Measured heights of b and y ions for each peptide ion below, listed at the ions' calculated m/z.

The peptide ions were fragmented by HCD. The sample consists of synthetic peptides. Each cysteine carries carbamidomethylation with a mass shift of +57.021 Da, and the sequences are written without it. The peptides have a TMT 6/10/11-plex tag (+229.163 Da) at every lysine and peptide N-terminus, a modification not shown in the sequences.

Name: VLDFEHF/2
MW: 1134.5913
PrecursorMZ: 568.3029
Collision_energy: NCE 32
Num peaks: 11
303.1452 270 y2
329.2386 50 b1
432.1878 20 y3
442.3227 40 b2
485.7634 270 b6++
557.3496 370 b3
579.2562 40 y4
704.4180 230 b4
807.3672 10 y6
833.4606 999 b5
970.5195 10 b6

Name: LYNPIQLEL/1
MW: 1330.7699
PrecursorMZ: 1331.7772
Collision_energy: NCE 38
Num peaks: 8
343.2543 659 b1
506.3176 490 b2
620.3605 999 b3
717.4133 250 b4
830.4974 160 b5
958.5559 140 b6
1071.6400 20 b7
1200.6826 10 b8

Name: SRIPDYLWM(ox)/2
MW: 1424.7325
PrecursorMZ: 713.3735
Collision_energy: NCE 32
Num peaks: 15
166.0532 260 y1
317.2022 20 b1
352.1326 300 y2
399.7372 999 b5++
473.3033 80 b2
481.2689 330 b6++
537.8109 789 b7++
586.3874 80 b3
628.2800 30 y4
630.8505 999 b8++
798.4671 470 b5
840.3597 50 y6
961.5305 340 b6
1074.6145 849 b7
1260.6938 140 b8